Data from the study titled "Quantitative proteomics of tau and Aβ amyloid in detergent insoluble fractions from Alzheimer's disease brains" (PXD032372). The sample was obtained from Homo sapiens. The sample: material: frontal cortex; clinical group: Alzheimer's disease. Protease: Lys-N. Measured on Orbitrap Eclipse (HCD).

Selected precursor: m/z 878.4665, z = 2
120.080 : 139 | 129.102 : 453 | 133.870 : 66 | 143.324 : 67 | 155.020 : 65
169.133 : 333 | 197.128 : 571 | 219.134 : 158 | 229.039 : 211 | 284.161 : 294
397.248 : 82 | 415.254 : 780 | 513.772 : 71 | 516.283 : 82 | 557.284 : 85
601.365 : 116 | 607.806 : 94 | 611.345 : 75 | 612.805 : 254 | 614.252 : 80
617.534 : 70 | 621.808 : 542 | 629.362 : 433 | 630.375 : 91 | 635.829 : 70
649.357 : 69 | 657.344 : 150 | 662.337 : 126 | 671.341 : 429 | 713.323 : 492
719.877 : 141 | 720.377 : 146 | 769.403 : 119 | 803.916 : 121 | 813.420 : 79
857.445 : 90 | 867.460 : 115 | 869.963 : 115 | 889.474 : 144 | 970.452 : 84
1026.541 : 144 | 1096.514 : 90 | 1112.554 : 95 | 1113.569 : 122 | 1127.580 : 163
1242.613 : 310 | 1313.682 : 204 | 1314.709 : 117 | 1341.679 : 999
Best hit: KTAASGIPYHSEVPVSL (0.99)
Modified residues: none
Chemical formula: C79H126N20O25
Explained intensity: 78%
Protein's organism: Homo sapiens
Precursor neutral mass: 1754.918 Da
Residues the ladder does not order: K1-G6, P8-Y9, S16-L17
Fragment annotation: 219.134 (y2) | 415.254 (y4) | 867.460 (y8) | 1127.580 (y10) | 516.283 (b6) | 629.362 (b7) | 889.474 (b9) | 1026.541 (b10) | 513.772 (b10²⁺) | 1113.569 (b11) | 557.284 (b11²⁺) | 1242.613 (b12) | 621.808 (b12²⁺) | 1341.679 (b13) | 671.341 (b13²⁺) | 719.877 (b14²⁺) | 769.403 (b15²⁺) | 397.248 (y4-H2O) | 284.161 (b3-NH3) | 611.345 (b7-H2O) | 612.805 (b12-H2O²⁺) | 662.337 (b13-H2O²⁺) | 803.916 (b16-H2O²⁺) | 601.365 (a7) | 1313.682 (a13) | 869.963 (precursor-NH3²⁺) | 169.133 (internal-VP-CO) | 197.128 (internal-VP) | 713.323 (internal-PYHSEV) | 720.377 (b14²⁺ M+1)